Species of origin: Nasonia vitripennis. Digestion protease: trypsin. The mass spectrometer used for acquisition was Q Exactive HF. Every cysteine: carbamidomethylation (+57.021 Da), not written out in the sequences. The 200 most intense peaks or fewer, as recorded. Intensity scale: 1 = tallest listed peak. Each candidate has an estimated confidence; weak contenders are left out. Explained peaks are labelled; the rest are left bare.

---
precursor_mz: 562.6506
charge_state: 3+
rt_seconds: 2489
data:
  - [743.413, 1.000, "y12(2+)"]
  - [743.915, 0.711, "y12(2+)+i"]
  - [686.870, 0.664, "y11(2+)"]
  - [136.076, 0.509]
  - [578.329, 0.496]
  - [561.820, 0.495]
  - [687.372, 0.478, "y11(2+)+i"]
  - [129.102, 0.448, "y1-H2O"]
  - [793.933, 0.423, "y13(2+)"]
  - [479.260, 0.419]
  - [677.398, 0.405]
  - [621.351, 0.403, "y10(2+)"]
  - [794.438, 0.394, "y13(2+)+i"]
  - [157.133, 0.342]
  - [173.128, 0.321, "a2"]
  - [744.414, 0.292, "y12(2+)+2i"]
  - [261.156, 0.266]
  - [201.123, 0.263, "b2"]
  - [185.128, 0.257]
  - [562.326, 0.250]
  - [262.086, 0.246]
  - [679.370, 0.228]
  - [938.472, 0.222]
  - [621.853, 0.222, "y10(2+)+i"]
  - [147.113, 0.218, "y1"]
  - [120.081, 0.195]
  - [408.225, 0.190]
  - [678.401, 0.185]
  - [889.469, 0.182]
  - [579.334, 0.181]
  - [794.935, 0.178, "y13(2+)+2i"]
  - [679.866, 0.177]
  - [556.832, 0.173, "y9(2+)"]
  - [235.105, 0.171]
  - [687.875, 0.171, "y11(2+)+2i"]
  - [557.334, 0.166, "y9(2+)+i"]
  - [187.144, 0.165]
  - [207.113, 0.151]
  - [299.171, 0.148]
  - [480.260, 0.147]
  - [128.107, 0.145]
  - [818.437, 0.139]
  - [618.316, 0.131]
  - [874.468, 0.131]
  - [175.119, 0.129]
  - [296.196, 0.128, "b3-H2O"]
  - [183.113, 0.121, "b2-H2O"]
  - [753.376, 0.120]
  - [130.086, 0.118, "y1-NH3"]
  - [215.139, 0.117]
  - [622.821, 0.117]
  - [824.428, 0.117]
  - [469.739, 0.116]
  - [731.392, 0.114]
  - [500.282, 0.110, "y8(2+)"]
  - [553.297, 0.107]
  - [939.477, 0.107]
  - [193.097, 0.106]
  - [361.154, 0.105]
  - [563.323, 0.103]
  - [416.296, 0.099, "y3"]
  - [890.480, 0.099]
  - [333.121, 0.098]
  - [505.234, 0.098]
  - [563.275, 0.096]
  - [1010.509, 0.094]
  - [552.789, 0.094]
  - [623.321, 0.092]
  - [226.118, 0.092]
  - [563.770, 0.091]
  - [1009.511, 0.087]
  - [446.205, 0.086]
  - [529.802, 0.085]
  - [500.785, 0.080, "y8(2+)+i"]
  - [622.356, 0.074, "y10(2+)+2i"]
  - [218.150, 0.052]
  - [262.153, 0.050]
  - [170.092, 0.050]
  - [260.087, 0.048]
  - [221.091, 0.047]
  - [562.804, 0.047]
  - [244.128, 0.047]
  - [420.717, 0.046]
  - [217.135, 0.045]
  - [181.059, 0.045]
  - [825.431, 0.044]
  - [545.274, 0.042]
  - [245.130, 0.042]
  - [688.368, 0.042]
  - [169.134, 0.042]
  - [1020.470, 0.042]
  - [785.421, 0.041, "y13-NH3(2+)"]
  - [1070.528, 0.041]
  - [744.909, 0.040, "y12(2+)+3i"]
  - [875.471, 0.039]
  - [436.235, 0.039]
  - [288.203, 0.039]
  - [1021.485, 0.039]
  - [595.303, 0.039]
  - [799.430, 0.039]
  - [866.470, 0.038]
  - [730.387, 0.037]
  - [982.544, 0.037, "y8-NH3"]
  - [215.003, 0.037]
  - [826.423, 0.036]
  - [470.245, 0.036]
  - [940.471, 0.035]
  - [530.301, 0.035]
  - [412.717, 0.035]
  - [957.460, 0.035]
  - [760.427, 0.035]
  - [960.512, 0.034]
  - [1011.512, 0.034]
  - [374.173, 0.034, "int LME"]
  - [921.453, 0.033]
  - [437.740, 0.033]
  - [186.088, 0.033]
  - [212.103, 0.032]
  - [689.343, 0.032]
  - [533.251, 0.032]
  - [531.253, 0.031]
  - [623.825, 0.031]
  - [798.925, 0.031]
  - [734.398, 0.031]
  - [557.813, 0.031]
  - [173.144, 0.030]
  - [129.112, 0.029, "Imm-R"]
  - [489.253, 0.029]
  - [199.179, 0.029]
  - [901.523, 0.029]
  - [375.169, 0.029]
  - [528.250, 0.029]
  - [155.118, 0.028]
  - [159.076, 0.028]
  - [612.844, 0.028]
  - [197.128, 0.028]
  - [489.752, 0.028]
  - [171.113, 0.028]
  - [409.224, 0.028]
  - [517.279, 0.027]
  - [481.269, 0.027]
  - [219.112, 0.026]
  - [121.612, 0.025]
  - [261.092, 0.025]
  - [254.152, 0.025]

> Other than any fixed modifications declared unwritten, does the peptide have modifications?
No.

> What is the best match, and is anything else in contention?
VTLMEIPSRNEIRK - secure
Probably mixed in: LANM[Oxidation]VVAFNK [z=2] - b2 185.13, y2 261.16, b3 299.17, y3 408.23, b4 446.21, y4 479.26, b5 545.27, y5 578.33, y6 677.40, y7 824.43, y8 938.47, y9 1009.51